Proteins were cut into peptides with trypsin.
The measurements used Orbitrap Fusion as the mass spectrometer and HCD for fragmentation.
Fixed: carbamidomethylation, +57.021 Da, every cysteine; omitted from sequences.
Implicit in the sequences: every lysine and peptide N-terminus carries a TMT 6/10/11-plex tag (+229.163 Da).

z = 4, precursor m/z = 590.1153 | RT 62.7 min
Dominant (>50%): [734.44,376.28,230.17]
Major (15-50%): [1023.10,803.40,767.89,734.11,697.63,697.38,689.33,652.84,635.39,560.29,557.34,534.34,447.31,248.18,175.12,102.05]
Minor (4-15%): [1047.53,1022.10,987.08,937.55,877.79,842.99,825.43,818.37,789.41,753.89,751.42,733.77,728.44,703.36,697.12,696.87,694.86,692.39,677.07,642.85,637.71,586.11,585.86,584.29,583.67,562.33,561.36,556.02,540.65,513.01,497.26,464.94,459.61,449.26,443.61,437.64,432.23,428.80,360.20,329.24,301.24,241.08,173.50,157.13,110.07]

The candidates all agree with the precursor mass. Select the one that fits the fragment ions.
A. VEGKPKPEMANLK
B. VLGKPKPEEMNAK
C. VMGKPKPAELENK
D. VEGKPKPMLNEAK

Best fit: B
A count of matched b and y ions gives 3 for A, 13 for B, 3 for C and 5 for D.

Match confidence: 0.99
Matched peaks: 230.17 -> tag ion, 376.28 -> y1+, 447.31 -> y2+, 102.05 -> immonium E, 1047.53 -> y7+, 329.24 -> b1+, 751.42 -> y9++, 556.02 -> b9+++, 561.36 -> y3+, 585.86 -> parent-NH3++++, 513.01 -> b8+++, 692.39 -> y4+, 677.07 -> y12+++, 301.24 -> a1+, 437.64 -> b6+++, 428.80 -> b4++, 586.11 -> parent-NH3++++ 13C, 637.71 -> b11+++